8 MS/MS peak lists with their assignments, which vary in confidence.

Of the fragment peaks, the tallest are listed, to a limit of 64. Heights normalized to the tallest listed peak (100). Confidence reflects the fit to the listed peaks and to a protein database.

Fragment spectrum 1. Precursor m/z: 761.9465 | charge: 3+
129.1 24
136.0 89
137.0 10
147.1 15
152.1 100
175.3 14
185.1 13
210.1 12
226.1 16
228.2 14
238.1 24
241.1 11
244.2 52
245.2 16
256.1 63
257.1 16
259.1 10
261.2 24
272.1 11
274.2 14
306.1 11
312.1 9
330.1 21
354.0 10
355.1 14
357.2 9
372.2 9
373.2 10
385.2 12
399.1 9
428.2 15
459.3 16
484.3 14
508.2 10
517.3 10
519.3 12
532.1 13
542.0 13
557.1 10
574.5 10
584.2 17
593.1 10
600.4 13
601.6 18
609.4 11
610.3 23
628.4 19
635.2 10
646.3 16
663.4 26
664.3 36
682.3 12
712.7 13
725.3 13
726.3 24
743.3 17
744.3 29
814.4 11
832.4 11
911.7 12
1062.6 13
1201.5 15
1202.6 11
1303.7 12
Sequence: unknown

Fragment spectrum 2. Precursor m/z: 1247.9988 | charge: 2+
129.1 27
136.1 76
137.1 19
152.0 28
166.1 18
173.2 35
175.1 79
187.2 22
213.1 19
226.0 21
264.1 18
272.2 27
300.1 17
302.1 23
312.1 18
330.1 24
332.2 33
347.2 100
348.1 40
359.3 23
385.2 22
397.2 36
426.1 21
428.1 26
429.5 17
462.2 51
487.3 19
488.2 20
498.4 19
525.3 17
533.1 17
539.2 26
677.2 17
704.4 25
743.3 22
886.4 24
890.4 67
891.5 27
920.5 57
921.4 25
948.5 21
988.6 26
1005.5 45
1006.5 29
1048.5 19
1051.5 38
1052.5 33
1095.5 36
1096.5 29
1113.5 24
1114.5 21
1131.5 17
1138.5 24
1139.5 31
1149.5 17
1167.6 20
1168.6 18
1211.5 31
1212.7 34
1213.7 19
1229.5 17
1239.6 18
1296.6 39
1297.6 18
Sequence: none found

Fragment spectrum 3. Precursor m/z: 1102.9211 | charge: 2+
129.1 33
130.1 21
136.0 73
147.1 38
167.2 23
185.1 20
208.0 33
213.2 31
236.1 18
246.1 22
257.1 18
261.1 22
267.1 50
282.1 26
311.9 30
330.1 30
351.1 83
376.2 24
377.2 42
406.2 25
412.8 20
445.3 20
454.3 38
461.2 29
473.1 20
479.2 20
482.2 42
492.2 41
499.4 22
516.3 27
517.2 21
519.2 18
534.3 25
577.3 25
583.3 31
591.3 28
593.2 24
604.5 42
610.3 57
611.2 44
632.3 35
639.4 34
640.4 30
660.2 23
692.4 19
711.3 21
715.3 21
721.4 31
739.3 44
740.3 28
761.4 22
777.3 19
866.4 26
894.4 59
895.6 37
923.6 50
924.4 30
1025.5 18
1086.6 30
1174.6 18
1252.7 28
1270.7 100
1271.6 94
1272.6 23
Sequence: GAS(ph)S(ph)PDMEPSYGGGLFDMVK - 95%
Peak annotations: 129.1 [b2], 136.0 [imm Y], 147.1 [y1], 246.1 [y2], 377.2 [y3], 492.2 [y4], 577.3 [b6-98], 639.4 [y5], 866.4 [y8], 923.6 [y9], 924.4 [y9 M+1], 1025.5 [y19-98(2+)], 1086.6 [y10], 1252.7 [y12-18], 1270.7 [y12], 1271.6 [y12 M+1]

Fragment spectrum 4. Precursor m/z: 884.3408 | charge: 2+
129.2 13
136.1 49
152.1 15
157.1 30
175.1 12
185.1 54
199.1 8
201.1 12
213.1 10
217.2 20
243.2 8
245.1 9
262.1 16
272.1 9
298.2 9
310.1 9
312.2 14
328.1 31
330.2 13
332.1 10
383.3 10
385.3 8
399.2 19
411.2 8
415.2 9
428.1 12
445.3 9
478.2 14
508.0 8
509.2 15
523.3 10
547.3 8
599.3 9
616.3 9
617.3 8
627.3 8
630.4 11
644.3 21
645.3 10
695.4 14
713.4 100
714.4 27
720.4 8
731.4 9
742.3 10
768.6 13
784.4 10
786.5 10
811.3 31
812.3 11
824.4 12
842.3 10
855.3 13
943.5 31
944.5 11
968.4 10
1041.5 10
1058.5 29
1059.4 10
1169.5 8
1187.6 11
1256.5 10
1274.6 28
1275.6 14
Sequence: LALSEDT(ph)EPSS(ph)SESR - 50% / LALSEDTEPS(ph)S(ph)SESR - 20% / LALS(ph)EDTEPSS(ph)SESR - 15%
Same sequence; the site is what is uncertain.
Peak annotations (top candidate): 157.1 [a2 or y1-18], 175.1 [y1], 185.1 [b2], 245.1 [y2-17], 262.1 [y2], 298.2 [b3], 385.3 [b4], 415.2 [y7(2+)], 478.2 [y4], 547.3 [y5-98], 627.3 [y5-18], 731.4 [y7-98], 1041.5 [y9-98]

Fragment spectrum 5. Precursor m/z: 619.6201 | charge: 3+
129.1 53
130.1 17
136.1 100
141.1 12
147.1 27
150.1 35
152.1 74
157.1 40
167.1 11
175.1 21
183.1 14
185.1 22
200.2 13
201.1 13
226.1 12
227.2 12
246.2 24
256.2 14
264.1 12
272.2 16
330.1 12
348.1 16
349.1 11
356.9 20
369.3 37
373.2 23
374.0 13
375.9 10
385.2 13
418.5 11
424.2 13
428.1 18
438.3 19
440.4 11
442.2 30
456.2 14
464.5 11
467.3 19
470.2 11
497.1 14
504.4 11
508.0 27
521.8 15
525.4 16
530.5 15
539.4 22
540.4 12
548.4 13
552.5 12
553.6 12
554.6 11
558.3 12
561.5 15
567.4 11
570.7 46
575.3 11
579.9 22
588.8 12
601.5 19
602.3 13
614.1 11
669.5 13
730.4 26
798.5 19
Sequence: SPAEAKS(ph)PIEVKS(ph)PEK - 90% / S(ph)PAEAKSPIEVKS(ph)PEK - 10%
Same sequence; the site is what is uncertain.
Peak annotations (top candidate): 129.1 [y1-18], 147.1 [y1], 157.1 [a2], 167.1 [b2-18], 185.1 [b2], 256.2 [b3], 373.2 [y3], 385.2 [b4], 442.2 [y4-98], 456.2 [b5], 669.5 [y6-98], 798.5 [y7-98]

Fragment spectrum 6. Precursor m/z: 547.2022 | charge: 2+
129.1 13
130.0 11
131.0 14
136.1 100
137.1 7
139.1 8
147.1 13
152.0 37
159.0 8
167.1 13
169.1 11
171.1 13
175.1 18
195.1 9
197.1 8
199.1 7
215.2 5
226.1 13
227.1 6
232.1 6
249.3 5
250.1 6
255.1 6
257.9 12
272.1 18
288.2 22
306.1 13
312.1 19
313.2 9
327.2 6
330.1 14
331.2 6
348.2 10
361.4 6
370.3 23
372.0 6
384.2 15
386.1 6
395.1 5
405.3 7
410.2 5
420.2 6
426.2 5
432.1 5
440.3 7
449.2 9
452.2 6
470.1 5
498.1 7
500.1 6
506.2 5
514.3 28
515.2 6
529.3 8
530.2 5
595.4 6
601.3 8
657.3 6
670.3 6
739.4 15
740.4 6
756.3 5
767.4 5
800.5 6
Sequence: SAS(ph)S(ph)SPEIR - 65% / S(ph)ASS(ph)SPEIR - 15% / SAS(ph)SS(ph)PEIR - 10% / S(ph)AS(ph)SSPEIR - 5%
Same sequence; the site is what is uncertain.
Peak annotations (top candidate): 131.0 [a2], 159.0 [b2], 175.1 [y1], 257.9 [y4(2+)], 288.2 [y2], 395.1 [b4-98], 514.3 [y4], 515.2 [y4 M+1], 601.3 [y5], 670.3 [y6-98]

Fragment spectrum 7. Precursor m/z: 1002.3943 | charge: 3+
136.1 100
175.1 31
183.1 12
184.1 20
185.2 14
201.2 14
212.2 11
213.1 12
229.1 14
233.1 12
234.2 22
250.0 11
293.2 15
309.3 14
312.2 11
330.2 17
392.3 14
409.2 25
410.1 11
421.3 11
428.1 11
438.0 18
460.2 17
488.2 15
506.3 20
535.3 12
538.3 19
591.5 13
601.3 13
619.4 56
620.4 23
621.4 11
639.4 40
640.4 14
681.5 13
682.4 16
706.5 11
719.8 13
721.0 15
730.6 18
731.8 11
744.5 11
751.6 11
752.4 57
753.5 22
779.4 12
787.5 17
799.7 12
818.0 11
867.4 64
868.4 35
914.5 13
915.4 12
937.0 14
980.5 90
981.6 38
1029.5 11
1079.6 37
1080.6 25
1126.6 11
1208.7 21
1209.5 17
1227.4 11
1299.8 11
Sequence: NPPPQDYES(ph)DDES(ph)YEVLDLTEYAR - 70% / NPPPQDY(ph)ESDDES(ph)YEVLDLTEYAR - 10% / NPPPQDY(ph)ES(ph)DDESYEVLDLTEYAR - 10%
Same sequence; the site is what is uncertain.
Peak annotations (top candidate): 136.1 [imm Y], 175.1 [y1], 184.1 [a2], 212.2 [b2], 229.1 [y2-17], 392.3 [y3-17], 409.2 [y3], 506.3 [a5], 538.3 [y4], 639.4 [y5], 640.4 [y5 M+1], 721.0 [y12-98(2+)], 752.4 [y6], 753.5 [y6 M+1], 818.0 [b13(2+)], 867.4 [y7], 868.4 [y7 M+1], 980.5 [y8], 981.6 [y8 M+1], 1079.6 [y9], 1080.6 [y9 M+1], 1208.7 [y10], 1209.5 [y10 M+1]

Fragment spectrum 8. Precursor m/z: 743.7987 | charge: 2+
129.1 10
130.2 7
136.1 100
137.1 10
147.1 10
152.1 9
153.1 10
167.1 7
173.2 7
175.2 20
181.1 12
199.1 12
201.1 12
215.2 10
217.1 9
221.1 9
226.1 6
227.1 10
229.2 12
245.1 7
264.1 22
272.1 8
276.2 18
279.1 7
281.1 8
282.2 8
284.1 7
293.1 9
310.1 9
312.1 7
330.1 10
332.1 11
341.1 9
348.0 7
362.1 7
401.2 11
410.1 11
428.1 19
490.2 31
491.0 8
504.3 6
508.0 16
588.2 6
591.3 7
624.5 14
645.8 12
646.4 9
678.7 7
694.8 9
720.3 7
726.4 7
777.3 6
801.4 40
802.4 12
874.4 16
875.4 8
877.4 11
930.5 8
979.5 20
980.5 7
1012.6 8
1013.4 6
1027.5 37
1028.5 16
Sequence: T(ph)PT(ph)PEPAEVETR - 99%
Peak annotations: 175.2 [y1], 181.1 [b2-98], 276.2 [y2], 279.1 [b2], 362.1 [b3-98], 401.2 [y7(2+)], 504.3 [y4], 588.2 [b5-98], 694.8 [precursor-98(2+)], 801.4 [y7], 802.4 [y7 M+1], 930.5 [y8], 1027.5 [y9], 1028.5 [y9 M+1]

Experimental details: The sample was obtained from Mus musculus. Mass spectrometer used: Orbitrap Fusion Lumos. Fragment masses are of low resolution, good to about 0.5 m/z.